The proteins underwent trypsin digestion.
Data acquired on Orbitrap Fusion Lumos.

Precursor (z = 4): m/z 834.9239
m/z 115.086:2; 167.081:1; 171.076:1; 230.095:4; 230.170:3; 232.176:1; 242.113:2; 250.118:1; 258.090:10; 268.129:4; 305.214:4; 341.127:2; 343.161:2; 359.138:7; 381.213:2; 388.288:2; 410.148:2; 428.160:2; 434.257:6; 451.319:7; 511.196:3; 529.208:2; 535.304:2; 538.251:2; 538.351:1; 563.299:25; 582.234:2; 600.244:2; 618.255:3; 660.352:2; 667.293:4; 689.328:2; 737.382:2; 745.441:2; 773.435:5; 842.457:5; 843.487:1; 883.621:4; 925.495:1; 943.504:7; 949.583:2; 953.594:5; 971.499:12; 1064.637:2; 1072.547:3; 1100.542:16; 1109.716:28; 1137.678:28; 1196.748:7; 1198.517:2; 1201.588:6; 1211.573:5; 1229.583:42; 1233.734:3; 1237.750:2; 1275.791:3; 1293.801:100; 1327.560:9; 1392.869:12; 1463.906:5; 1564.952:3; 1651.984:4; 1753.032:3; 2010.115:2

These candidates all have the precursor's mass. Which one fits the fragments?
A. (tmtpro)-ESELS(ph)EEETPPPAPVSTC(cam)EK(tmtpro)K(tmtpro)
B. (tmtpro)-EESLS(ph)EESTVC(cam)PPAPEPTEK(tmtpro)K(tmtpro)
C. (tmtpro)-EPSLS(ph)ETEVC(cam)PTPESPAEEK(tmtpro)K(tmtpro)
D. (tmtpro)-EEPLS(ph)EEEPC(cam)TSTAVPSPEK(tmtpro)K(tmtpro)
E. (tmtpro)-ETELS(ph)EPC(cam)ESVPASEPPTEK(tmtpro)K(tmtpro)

Answer D: (tmtpro)-EEPLS(ph)EEEPC(cam)TSTAVPSPEK(tmtpro)K(tmtpro). b and y ions matched to peaks: 3 for A, 4 for B, 3 for C, 17 for D and 4 for E.

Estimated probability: 99%
Peaks accounted for: PC(cam)-CO internal = 230.095 | PC(cam) internal = 258.090 | intact tag = 305.214 | PC(cam)T-H2O internal = 341.127 | PC(cam)T internal = 359.138 | VPSP internal = 381.213 | b_1+ = 434.257 | y_1+ = 451.319 | a_2+ = 535.304 | b_2+ = 563.299 | PC(cam)TSTA internal = 618.255 | b_3+ = 660.352 | a_4+ = 745.441 | b_4+ = 773.435 | b_5-H3PO4+ = 842.457 | PSPEK(tmtpro) internal = 843.487 | y_2+ = 883.621 | b_6-H3PO4+ = 971.499 | b_7-H3PO4+ = 1100.542 | y_4+ = 1109.716 | y_5+ = 1196.748 | b_7+ = 1198.517 | b_8-H3PO4+ = 1229.583 | y_6-H2O+ = 1275.791 | y_6+ = 1293.801 | b_8+ = 1327.560 | y_7+ = 1392.869 | y_8+ = 1463.906 | y_9+ = 1564.952 | y_10+ = 1651.984 | y_11+ = 1753.032 | y_13+ = 2010.115